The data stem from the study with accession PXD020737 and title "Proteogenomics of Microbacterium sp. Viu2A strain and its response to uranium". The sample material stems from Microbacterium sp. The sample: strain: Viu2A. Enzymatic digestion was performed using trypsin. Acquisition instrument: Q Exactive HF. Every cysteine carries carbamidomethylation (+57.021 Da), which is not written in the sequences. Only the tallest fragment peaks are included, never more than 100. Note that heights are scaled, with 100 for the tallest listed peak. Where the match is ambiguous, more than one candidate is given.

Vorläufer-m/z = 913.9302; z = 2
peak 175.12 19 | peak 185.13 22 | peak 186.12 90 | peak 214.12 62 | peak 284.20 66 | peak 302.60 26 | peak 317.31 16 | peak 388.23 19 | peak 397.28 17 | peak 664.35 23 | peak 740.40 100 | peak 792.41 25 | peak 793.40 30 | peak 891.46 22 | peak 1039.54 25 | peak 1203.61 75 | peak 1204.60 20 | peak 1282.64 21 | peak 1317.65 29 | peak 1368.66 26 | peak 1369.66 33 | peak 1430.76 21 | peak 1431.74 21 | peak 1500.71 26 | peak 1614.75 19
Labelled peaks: y1 +R (175.12), y3 +VN (388.23), y5 +FE (664.35), y6 +Q (792.41), y11 (1368.66), b2 +NV (214.12), a2 (186.12), y11 M+1 (1369.66)
Proposed sequence: NVNMSDQFVQFEVNR
How sure: 99%
Molecular formula: C78H119N23O26S
Monoisotopic mass: 1825.8417 Da
Precursor error: +2.3 ppm
Share of listed intensity explained: 35%
Backbone bonds with an ion: 6 of 14
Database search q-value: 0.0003
Residues whose order the peaks leave open: N1-V2, N3-M4, S5-V9, F11-E12, V13-N14